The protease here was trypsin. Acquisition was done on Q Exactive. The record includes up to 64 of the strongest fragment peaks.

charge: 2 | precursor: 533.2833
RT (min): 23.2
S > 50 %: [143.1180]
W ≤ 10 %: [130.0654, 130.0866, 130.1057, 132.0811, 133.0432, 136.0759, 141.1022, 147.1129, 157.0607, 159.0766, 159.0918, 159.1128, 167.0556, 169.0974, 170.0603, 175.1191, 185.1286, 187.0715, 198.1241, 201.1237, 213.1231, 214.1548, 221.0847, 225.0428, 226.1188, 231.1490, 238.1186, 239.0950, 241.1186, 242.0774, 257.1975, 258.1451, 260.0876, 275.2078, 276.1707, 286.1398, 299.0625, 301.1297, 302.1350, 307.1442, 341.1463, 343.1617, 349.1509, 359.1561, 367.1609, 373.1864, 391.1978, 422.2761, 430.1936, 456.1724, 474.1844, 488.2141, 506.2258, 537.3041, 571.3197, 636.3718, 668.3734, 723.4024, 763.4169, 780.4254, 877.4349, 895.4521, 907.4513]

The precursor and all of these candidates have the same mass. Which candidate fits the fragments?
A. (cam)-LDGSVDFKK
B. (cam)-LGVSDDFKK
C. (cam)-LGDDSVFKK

Answer: A

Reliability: 90%
Ion assignments: a1 at 143.1180, y7 at 780.4254, y8 at 895.4521, y3 at 422.2761, internal FK at 276.1707, y2 at 275.2078, y1 at 147.1129, b2 at 286.1398, y1-NH3 at 130.0866, a2 at 258.1451, y4 at 537.3041, internal DGSV at 359.1561, internal DGS at 260.0876, internal SVD at 302.1350, y2-H2O at 257.1975, y5 at 636.3718, b3 at 343.1617, internal DGS-H2O at 242.0774, y8-H2O at 877.4349, internal DFK at 391.1978, y6 at 723.4024, b4 at 430.1936